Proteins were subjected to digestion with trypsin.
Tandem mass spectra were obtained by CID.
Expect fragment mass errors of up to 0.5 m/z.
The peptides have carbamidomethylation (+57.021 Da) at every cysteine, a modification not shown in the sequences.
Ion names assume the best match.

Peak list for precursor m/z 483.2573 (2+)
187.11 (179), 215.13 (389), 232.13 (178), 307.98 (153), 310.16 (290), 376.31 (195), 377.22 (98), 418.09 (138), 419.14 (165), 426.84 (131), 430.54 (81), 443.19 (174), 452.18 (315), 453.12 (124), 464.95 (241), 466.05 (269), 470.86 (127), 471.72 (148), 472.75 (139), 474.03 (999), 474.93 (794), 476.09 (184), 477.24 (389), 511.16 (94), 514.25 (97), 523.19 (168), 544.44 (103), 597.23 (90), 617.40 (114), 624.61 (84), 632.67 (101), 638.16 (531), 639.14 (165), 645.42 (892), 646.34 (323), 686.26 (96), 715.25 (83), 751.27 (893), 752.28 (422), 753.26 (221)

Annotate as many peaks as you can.
452.18 (y3 +YNR), 523.19 (y4 +A), 638.16 (y5 +D), 751.27 (y6 +L), 376.31 (y6++), 426.84 (y7++ +T), 215.13 (b2 +LT), 443.19 (b4 +LD), 514.25 (b5 +A), 310.16 (b3-H2O), 187.11 (a2), 474.03 (precursor-H2O++), 453.12 (y3 isotope), 639.14 (y5 isotope), 752.28 (y6 isotope)

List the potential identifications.
LTLDAYNR
Estimated probability: 0.99

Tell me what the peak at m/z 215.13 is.
The ion observed at m/z 215.13 is b2. It represents the first 2 residues (LT), charge 1+.